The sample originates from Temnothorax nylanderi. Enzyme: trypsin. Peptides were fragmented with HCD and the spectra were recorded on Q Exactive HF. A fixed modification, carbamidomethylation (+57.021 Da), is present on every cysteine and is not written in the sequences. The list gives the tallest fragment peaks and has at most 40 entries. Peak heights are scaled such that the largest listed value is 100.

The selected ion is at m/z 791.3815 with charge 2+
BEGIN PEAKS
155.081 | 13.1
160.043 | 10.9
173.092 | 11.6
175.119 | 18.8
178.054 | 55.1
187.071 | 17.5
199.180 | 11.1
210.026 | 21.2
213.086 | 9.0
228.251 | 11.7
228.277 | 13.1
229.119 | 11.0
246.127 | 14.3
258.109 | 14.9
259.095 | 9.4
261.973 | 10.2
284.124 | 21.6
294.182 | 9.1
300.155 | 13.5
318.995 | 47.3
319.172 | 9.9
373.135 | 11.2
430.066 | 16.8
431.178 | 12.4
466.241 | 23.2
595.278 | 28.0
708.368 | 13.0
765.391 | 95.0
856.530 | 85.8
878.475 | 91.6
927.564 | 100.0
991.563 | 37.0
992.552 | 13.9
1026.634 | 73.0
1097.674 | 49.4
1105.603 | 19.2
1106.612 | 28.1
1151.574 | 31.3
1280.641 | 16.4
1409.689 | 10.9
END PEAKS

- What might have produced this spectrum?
  1. ATEECILGLEFSGR (0.99)

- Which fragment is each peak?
  155.081 → b(2)-H2O+
173.092 → b(2)+
175.119 → y(1)+
284.124 → b(3)-H2O+
300.155 → int. GLE
319.172 → y(3)+
431.178 → b(4)+
466.241 → y(4)+
595.278 → y(5)+
708.368 → y(6)+
765.391 → y(7)+
878.475 → y(8)+
991.563 → y(9)+
1151.574 → y(10)+
1280.641 → y(11)+
1409.689 → y(12)+